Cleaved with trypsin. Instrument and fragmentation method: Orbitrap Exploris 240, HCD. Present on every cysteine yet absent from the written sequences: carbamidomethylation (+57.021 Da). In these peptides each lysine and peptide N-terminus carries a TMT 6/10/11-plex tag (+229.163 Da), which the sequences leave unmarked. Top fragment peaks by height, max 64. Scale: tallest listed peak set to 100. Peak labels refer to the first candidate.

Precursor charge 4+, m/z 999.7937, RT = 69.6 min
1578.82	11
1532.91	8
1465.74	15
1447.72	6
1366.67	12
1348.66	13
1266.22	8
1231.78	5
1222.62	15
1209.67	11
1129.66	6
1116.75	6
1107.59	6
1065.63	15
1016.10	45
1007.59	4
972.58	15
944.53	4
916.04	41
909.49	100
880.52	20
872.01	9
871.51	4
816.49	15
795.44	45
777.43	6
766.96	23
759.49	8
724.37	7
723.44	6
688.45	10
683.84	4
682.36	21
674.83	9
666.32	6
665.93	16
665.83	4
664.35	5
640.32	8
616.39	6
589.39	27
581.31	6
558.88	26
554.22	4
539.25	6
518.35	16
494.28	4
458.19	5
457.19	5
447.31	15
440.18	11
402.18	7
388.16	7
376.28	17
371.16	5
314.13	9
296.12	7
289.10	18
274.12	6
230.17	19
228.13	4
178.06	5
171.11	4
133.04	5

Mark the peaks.
376.28 = y_1 | 447.31 = y_2 | 518.35 = y_3 | 589.39 = y_4 | 688.45 = y_5 | 759.49 = y_6 | 1116.75 = y_7 | 558.88 = y_7^2+ | 1231.78 = y_8 | 616.39 = y_8^2+ | 665.93 = y_9^2+ | 723.44 = y_10^2+ | 1532.91 = y_11 | 766.96 = y_11^2+ | 816.49 = y_12^2+ | 880.52 = y_13^2+ | 916.04 = y_14^2+ | 972.58 = y_15^2+ | 1016.10 = y_16^2+ | 1065.63 = y_17^2+ | 1129.66 = y_18^2+ | 1209.67 = y_19^2+ | 1266.22 = y_20^2+ | 494.28 = b_2 | 581.31 = b_3 | 682.36 = b_4 | 795.44 = b_5 | 909.49 = b_6 | 1107.59 = b_8 | 1222.62 = b_9 | 1366.67 = b_11 | 1465.74 = b_12 | 1578.82 = b_13 | 871.51 = y_13-H2O^2+ | 872.01 = y_13-NH3^2+ | 1007.59 = y_16-NH3^2+ | 664.35 = b_4-H2O | 777.43 = b_5-H2O | 1348.66 = b_11-H2O | 1447.72 = b_12-H2O | 171.11 = AV internal | 228.13 = IN internal | 274.12 = IC internal | 289.10 = CQ internal | 296.12 = PTD-H2O internal | 314.13 = PTD internal | 371.16 = PTDG internal | 388.16 = CQV internal | 402.18 = ICQ internal | 458.19 = PTDGS internal | 133.04 = imm(C(cam)) | 230.17 = tag ion

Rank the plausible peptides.
TYSTINPTDGSVICQVSLAQVSDVDKAVAAAK - very strong

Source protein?
Cytosolic 10-formyltetrahydrofolate dehydrogenase (Aldh1l1, Q8R0Y6), residues 438 to 469.

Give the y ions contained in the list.
y1, y2, y3, y4, y5, y6, y7, y8, y9, y10, y11, y12, y13, y14, y15, y16, y17, y18, y19 and y20.